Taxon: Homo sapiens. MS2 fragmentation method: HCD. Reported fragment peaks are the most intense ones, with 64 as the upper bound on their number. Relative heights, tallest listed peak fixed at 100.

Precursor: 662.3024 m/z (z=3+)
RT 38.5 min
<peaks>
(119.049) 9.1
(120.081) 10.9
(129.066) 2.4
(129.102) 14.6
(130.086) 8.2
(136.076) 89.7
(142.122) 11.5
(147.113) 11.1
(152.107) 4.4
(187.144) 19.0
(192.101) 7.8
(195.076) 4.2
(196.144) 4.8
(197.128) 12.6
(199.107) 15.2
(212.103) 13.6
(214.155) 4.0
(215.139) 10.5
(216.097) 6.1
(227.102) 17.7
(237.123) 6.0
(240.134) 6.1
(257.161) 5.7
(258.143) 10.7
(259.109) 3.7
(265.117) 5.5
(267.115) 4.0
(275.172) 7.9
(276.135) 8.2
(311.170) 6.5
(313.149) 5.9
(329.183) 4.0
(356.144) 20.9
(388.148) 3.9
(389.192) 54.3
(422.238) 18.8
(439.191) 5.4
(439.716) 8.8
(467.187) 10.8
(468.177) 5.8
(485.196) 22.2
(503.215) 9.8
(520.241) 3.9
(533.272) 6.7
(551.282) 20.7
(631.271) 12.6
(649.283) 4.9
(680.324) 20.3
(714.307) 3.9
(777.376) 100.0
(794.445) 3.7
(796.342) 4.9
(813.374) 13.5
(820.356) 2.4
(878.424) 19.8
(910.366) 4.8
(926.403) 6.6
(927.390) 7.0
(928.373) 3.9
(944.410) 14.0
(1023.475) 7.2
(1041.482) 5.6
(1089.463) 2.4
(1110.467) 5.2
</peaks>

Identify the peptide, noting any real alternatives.
LTNPNTGDMYTPEEFQK (0.99)

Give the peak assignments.
- y1 +K, 147.11
- y2 +Q, 275.17
- y3 +F, 422.24
- y4 +E, 551.28
- y5 +E, 680.32
- y6 +P, 777.38
- y6++, 389.19
- y7 +T, 878.42
- y7++, 439.72
- y8 +Y, 1041.48
- b2 +LT, 215.14
- b3 +N, 329.18
- b8, 813.37
- b9 +M, 944.41
- y1-H2O, 129.10
- y1-NH3, 130.09
- y2-H2O, 257.16
- y2-NH3, 258.14
- y4-H2O, 533.27
- y8-H2O, 1023.48
- y12-H2O++, 714.31
- y14-NH3++, 820.36
- b2-H2O, 197.13
- b3-H2O, 311.17
- b8-NH3, 796.34
- b9-H2O, 926.40
- b9-NH3, 927.39
- b10-H2O, 1089.46
- a2, 187.14
- int(TP), 199.11
- int(NP), 212.10
- int(TN), 216.10
- int(PE), 227.10
- int(YT-CO), 237.12
- int(YT), 265.12
- int(FQ), 276.14
- int(TNP), 313.15
- int(PEE), 356.14
- int(NTGD), 388.15
- int(PNTGD), 485.20
- int(PEEF), 503.22
- int(PEEFQ), 631.27
- imm(F), 120.08
- imm(Y), 136.08

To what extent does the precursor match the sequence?
Taking 662.3034 as the calculated m/z, the error equals -1.5 ppm.

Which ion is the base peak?
m/z 777.376 = y6; the last 6 residues (PEEFQK), charge 1+.